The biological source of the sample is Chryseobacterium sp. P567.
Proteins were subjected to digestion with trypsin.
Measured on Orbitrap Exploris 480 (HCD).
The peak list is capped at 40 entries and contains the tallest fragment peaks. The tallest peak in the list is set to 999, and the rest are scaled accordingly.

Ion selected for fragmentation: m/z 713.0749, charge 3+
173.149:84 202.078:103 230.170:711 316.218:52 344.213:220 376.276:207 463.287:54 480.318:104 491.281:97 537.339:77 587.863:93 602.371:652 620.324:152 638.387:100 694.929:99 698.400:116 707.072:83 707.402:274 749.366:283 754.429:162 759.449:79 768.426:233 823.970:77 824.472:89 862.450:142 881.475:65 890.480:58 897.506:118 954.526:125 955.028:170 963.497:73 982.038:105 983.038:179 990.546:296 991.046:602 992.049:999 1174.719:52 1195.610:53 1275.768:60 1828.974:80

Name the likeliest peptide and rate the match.
[TMT6plex]-NFEEITTNK[TMT6plex]PEK[TMT6plex]
Estimated confidence: confident, 99%

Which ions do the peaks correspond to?
m/z 230.170: whole tag
m/z 602.371: y3
m/z 749.366: b4
m/z 707.402: precursor-NH3^3
m/z 768.426: b9^2
m/z 344.213: b1
m/z 376.276: y1
m/z 620.324: b3
m/z 862.450: b5
m/z 897.506: y11^2
m/z 698.400: int. NK[TMT6plex]PE
m/z 480.318: y4^2
m/z 638.387: y7^2
m/z 694.929: y8^2
m/z 491.281: b2
m/z 587.863: y6^2
m/z 824.472: y10^2 M+1
m/z 707.072: precursor-H2O^3
m/z 759.449: y9^2
m/z 537.339: y5^2
m/z 823.970: y10^2
m/z 963.497: b6
m/z 881.475: b11^2
m/z 1275.768: y7
m/z 463.287: a2
m/z 316.218: a1
m/z 1174.719: y6

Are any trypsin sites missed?
Missed cleavages: none.

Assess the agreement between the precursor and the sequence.
Error -0.3 ppm vs. calculated m/z 713.0751.

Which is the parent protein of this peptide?
Large ribosomal subunit protein uL2 (rplB, A0A1Z3W7B8, Chryseobacterium indologenes), residues 20 to 31; the same sequence is also encoded elsewhere (other genes: 1).